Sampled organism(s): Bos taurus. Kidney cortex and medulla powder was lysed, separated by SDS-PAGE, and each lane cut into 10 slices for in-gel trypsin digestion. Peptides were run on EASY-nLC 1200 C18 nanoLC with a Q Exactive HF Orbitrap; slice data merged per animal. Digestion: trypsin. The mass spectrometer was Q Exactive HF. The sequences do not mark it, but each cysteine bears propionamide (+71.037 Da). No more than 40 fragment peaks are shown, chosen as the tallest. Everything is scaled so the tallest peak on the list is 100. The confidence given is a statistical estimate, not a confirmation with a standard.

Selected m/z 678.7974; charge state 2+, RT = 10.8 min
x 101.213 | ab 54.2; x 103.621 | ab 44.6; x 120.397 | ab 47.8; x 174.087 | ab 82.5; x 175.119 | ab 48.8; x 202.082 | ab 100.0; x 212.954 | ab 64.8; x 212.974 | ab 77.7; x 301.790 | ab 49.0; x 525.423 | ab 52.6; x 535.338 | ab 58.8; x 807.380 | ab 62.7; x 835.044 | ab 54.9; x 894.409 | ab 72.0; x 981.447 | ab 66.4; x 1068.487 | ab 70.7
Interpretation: NSSSSSTDSETVR, 99%
Chemical formula: C50H85N17O27
Theoretical neutral mass: 1355.5801 Da
Error: +0.1 ppm
Bonds covered: 6 of 12
Organism: Bos taurus
Measured neutral mass: 1355.580 Da
Order not fixed by the main ion series: N1-S2, T7-V12
Annotation: y1 175.119 | y7 807.380 | y8 894.409 | y9 981.447 | y10 1068.487 | b2 202.082 | a2 174.087